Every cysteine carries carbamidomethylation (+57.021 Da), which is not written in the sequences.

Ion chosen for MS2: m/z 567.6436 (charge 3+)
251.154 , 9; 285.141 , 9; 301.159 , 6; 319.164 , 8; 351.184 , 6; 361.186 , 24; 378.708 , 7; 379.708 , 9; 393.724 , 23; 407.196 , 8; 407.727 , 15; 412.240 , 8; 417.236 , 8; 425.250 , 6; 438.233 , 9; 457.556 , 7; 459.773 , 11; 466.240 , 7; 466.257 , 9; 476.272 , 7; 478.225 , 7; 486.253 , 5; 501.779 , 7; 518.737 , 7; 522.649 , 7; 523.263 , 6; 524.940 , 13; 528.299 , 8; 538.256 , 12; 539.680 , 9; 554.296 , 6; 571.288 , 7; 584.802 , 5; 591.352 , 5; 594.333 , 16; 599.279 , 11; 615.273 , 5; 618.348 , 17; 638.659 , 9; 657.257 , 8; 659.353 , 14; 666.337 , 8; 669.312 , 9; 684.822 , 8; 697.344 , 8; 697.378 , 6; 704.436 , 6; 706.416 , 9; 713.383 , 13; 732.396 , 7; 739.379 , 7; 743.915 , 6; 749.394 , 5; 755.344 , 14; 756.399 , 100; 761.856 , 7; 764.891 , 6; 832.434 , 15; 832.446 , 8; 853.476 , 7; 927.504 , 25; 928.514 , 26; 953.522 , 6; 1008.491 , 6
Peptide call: SQIHKHTIPANIADR (confidence 90%)
Formula: C73H121N25O22; Calculated monoisotopic mass: 1699.9118 Da; Mass error: -1.7 ppm; Share of listed intensity explained: 44%; Bonds covered: 6 of 14; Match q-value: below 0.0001; Neutral mass: 1699.909 Da; Order taken from the database: S1-H4, H6-T7, A10-I12, A13-R15
Peak annotations:
y3+: 361.186
y7++: 378.708
b7-H2O++: 407.727
b4+: 466.240
y10++: 554.296
y5-NH3+: 571.288
b5+: 594.333
y11++: 618.348
y6+: 659.353
b13-H2O++: 697.378
b6-H2O+: 713.383
y7-NH3+: 739.379
y7+: 756.399
b7+: 832.446
b8-H2O+: 927.504
b8-NH3+: 928.514
y9-NH3+: 953.522

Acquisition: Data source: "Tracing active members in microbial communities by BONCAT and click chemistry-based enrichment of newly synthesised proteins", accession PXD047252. The study's record names Saccharomyces cerevisiae and Escherichia coli str. K-12 substr. W3110. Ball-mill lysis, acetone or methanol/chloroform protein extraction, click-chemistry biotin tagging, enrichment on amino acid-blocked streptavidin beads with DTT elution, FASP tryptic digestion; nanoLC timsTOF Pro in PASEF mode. Sample details: extract: newly synthesised protein eluate (amino acid-blocked streptavidin beads). The protein sample was treated with trypsin for digestion. Tandem mass spectra were obtained on Bruker Daltonics timsTOF series.